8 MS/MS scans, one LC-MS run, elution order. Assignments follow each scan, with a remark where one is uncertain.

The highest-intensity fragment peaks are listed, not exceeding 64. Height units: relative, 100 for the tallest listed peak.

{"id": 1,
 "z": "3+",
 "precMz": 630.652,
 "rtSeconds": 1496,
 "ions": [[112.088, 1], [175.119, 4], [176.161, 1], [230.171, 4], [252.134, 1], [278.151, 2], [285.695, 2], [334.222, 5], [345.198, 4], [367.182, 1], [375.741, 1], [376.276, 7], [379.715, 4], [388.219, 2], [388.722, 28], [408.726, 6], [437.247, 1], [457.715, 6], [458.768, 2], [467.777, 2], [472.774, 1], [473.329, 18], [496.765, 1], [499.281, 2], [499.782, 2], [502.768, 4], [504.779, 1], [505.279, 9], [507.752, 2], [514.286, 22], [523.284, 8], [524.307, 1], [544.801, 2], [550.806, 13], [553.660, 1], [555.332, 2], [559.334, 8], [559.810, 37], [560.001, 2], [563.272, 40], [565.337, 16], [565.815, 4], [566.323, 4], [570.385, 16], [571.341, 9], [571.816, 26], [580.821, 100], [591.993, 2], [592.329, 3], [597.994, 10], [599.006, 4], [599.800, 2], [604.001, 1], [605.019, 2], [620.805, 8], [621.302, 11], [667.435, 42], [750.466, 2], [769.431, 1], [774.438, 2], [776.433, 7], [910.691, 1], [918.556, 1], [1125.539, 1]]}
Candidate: (tmt)-HRPSS(ph)PAT(ph)PPPK(tmt)
Confidence in the match: 90%
Next best: (tmt)-HRPS(ph)SPAT(ph)PPPK(tmt) - 5%
Protein: Serine/arginine repetitive matrix protein 1 (Srrm1, Q52KI8)
Residues whose order the peaks leave open: H1-T8
Fragment ions (first sequence):
imm. R-NH3 112.088
intact tag 230.171
y3(2+) 285.695
y4(2+) 334.222
y5-H3PO4(2+) 375.741
y1 376.276
b5-H3PO4(2+) 388.722
b6-H3PO4(2+) 437.247
y2 473.329
b8-H3PO4(2+) 563.272
y3 570.385
precursor-H3PO4(3+) 597.994
y4 667.435
y5-H3PO4 750.466
b5-H3PO4 776.433
y7-H3PO4 918.556
b8-H3PO4 1125.539

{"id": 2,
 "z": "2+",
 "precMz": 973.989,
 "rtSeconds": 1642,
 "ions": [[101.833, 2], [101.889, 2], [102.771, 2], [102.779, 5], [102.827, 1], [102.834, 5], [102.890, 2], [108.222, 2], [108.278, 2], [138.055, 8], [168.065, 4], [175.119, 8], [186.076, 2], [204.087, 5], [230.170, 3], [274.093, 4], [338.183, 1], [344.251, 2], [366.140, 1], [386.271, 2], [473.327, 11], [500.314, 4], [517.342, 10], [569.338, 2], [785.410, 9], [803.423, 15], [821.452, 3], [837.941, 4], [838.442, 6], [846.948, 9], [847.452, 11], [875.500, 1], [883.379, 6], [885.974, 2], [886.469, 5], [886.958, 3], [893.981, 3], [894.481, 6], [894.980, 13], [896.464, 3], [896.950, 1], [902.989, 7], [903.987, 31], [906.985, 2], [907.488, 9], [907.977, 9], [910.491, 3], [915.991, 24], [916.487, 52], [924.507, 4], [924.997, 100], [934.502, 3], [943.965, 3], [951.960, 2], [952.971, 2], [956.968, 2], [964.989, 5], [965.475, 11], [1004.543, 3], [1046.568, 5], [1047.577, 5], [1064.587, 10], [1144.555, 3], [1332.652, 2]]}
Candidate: (tmt)-RNS(ph)TDSRPVSVTYR
Confidence in the match: 60%
Next best: (tmt)-RNSTDS(ph)RPVSVTYR - 25%; (tmt)-RNST(ph)DSRPVSVTYR - 10%
Protein: WD repeat-containing protein 20 (Wdr20, Q3UWE6)
Fragment ions (first sequence):
y1 175.119
intact tag 230.170
y2 338.183
b1 386.271
b2 500.314
b3-H3PO4 569.338
b5-H3PO4 785.410
y7 821.452
b13-H3PO4(2+) 837.941
b13-H3PO4(2+)+i 838.442
b5 883.379
precursor-H3PO4(2+) 924.997
precursor-H2O(2+) 964.989
precursor-NH3(2+) 965.475
y9-H2O 1046.568
y9-H2O+i 1047.577
y9 1064.587

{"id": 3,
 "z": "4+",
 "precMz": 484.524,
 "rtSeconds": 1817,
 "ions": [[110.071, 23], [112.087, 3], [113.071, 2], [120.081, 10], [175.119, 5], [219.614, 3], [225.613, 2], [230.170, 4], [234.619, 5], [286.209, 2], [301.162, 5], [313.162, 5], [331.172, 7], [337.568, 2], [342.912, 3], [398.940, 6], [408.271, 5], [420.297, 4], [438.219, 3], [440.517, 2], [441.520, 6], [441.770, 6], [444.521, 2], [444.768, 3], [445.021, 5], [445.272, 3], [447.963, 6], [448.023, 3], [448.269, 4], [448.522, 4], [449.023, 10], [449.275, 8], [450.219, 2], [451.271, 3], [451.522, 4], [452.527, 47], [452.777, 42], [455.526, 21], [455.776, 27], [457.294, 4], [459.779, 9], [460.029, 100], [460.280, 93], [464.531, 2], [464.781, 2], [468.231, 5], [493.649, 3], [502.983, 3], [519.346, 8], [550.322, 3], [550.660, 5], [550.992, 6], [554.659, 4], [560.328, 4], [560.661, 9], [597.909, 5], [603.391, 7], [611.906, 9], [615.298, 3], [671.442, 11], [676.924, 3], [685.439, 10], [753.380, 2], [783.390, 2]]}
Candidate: (tmt)-LK(tmt)RPTPAFHS(ph)SR
Confidence in the match: 55%
Next best: (tmt)-LK(tmt)RPTPAFHSS(ph)R - 45%
Protein: Microtubule-actin cross-linking factor 1, isoforms 6/7 (Macf1, Q69ZZ9)
Fragment ions (first sequence):
imm. H 110.071
imm. R-NH3 112.087
imm. F 120.081
y1 175.119
intact tag 230.170
y4-H3PO4(2+) 234.619
b3(3+) 286.209
y3-H3PO4 331.172
b7(3+) 408.271
b3-NH3(2+) 420.297
b8(3+) 457.294
precursor-H3PO4(4+) 460.029
precursor-H3PO4(4+)+i 460.280
y4-H3PO4 468.231
b9(3+) 502.983
b5-NH3(2+) 519.346
b7-NH3(2+) 603.391
b7(2+) 611.906
y5-H3PO4 615.298
b8-NH3(2+) 676.924
b8(2+) 685.439
y7-H3PO4 783.390

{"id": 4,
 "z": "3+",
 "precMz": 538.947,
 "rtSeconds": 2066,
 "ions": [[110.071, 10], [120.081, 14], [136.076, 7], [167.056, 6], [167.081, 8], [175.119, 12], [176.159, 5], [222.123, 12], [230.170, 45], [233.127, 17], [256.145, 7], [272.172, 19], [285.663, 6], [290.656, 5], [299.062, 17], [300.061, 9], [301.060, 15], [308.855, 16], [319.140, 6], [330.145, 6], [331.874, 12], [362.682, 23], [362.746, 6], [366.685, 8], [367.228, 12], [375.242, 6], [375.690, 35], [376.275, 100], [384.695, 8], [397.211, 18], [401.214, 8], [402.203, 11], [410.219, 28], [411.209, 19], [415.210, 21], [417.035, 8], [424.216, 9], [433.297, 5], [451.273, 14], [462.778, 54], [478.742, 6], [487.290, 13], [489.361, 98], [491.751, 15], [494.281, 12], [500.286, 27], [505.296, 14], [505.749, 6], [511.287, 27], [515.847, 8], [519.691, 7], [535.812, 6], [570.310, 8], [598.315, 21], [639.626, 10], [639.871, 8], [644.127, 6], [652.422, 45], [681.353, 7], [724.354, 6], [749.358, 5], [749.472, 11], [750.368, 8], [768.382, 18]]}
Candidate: (tmt)-HSGSTS(ph)PYLK(tmt)
Confidence in the match: 70%
Next best: (tmt)-HSGST(ph)SPYLK(tmt) - 15%; (tmt)-HSGS(ph)TSPYLK(tmt) - 10%
Protein: Serine/arginine repetitive matrix protein 2 (Srrm2, Q8BTI8)
Fragment ions (first sequence):
imm. H 110.071
imm. Y 136.076
intact tag 230.170
b3(2+) 256.145
b4-H2O(2+) 290.656
b1 367.228
y4(2+) 375.242
y1 376.275
b6-H3PO4(2+) 384.695
y2 489.361
b3 511.287
b4 598.315
y3 652.422
b5-H2O 681.353
y4 749.472
b6-H3PO4 768.382

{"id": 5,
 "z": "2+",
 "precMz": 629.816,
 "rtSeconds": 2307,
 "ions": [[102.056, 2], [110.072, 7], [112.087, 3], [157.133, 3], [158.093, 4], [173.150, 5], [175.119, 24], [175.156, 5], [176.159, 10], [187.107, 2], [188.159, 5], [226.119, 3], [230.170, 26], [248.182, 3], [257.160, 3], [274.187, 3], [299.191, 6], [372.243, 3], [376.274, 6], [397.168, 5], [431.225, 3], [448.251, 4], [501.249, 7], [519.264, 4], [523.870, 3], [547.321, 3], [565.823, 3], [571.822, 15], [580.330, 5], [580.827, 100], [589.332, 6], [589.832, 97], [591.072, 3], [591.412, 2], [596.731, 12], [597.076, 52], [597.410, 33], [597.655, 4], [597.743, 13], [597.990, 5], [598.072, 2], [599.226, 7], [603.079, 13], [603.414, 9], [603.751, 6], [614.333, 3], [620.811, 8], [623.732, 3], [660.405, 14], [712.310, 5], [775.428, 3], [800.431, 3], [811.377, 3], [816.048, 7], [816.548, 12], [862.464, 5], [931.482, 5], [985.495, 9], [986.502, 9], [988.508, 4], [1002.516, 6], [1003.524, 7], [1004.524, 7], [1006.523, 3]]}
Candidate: (tmt)-S(ph)SDIVSSVR
Confidence in the match: 99%
Protein: GTPase-activating protein and VPS9 domain-containing protein 1 (Gapvd1, Q6PAR5)
Residues whose order the peaks leave open: none
Fragment ions:
imm. R-NH3 112.087
y1-NH3 158.093
y1 175.119
intact tag 230.170
y2-NH3 257.160
y2 274.187
b1 397.168
y4-NH3 431.225
y4 448.251
b3-H3PO4 501.249
y5 547.321
precursor-H3PO4(2+) 580.827
b3 599.226
b4-H3PO4 614.333
precursor-H2O(2+) 620.811
y6 660.405
b4 712.310
y7 775.428
b6-H3PO4 800.431
b5 811.377
y8 862.464

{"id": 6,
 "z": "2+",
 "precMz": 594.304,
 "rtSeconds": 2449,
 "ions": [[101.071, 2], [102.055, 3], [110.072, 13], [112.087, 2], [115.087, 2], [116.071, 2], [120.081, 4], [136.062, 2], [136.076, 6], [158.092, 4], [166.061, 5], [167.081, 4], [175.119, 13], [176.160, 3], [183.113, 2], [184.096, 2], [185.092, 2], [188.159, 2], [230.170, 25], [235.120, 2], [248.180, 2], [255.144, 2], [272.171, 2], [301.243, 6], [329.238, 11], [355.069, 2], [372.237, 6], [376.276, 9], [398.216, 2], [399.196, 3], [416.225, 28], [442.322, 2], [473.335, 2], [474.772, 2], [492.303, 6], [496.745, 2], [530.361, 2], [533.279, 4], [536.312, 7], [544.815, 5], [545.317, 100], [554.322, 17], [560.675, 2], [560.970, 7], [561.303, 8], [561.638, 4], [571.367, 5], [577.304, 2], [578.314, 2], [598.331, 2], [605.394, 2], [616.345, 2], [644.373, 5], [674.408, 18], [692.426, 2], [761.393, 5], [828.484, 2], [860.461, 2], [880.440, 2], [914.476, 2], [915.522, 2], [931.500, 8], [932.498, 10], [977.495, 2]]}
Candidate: (tmt)-VYLS(ph)PGSR
Confidence in the match: 99%
Residues whose order the peaks leave open: L3-S4, P5-S7
Fragment ions:
imm. R-NH3 112.087
imm. Y 136.076
y1-NH3 158.092
y1 175.119
intact tag 230.170
a1 301.243
b1 329.238
y4-H2O 398.216
y4-NH3 399.196
y4 416.225
b2 492.303
precursor-H3PO4(2+) 545.317
y6-H3PO4 598.331
b4-H3PO4 674.408
y7-H3PO4 761.393
b6-H3PO4 828.484
b7-H3PO4 915.522

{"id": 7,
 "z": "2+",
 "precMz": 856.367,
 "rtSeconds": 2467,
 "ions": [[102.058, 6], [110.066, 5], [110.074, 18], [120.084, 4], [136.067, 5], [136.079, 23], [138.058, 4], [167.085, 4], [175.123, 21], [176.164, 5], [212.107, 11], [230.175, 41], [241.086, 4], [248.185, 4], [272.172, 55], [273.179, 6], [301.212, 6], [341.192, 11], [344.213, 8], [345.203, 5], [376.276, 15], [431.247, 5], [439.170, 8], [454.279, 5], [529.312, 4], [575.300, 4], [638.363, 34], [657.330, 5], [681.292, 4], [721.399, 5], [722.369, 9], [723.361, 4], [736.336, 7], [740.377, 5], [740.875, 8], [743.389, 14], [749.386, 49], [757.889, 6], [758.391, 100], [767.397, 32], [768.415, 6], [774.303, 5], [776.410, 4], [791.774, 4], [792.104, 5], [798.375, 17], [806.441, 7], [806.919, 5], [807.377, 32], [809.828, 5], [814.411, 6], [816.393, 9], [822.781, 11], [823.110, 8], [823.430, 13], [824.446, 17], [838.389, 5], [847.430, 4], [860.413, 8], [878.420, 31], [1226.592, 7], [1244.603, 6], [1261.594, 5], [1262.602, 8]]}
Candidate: (tmt)-NSGSFSS(ph)PSIS(ph)PR
Confidence in the match: 85%
Next best: (tmt)-NSGSFS(ph)SPSIS(ph)PR - 10%
Protein: Microtubule-associated tumor suppressor 1 homolog (Mtus1, Q5HZI1)
Residues whose order the peaks leave open: G3-S4, S6-S7, P8-I10, P12-R13
Fragment ions (first sequence):
y2 272.172
y3-H3PO4 341.192
b1 344.213
b2 431.247
y3 439.170
y4-H3PO4 454.279
b4 575.300
y6-H3PO4 638.363
b5 722.369
y6 736.336
precursor-H3PO4(2+) 807.377
b7-H3PO4 878.420

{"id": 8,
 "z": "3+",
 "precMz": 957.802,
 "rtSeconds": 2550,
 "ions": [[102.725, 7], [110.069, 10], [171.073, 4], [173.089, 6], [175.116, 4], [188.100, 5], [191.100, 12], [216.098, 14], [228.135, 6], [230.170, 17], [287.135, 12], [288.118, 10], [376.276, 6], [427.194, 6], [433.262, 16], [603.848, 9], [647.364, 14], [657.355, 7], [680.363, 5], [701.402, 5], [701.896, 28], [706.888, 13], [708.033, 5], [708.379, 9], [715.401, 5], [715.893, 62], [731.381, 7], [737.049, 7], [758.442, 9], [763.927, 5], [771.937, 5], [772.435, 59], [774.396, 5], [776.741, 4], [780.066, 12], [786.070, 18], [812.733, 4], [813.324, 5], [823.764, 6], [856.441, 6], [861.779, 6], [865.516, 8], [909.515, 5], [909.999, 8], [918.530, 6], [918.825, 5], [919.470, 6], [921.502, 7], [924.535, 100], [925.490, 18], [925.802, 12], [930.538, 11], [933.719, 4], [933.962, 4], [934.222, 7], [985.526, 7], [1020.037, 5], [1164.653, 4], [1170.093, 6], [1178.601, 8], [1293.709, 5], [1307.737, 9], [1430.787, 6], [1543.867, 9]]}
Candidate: (tmt)-YK(tmt)DNLNSHLPSNQS(ph)TSELNTA
Confidence in the match: 70%
Next best: (tmt)-YK(tmt)DNLNSHLPSNQSTS(ph)ELNTA - 15%; (tmt)-YK(tmt)DNLNSHLPSNQST(ph)SELNTA - 10%
Protein: Cyclin-dependent kinase 6 (Cdk6, Q64261)
Fragment ions (first sequence):
imm. H 110.069
y2-H2O 173.089
y2 191.100
intact tag 230.170
y3-H2O 287.135
y3-NH3 288.118
PSNQ internal 427.194
b3(2+) 433.262
b6(2+) 603.848
b7(2+) 647.364
b8-H2O(2+) 706.888
b8(2+) 715.893
b9-NH3(2+) 763.927
b9(2+) 772.435
b3 865.516
b12(2+) 921.502
b13(2+) 985.526
b14-H3PO4(2+) 1020.037
b17-H3PO4(2+) 1178.601
b7 1293.709
b8 1430.787
b9 1543.867

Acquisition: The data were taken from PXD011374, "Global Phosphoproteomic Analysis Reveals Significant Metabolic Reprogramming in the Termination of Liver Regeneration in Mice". organism=Mus musculus. Recorded for this sample: material: liver; extract: phosphopeptides (IMAC enrichment). Digested with trypsin. For these measurements the instrument was Q Exactive Plus and fragmentation was done by HCD.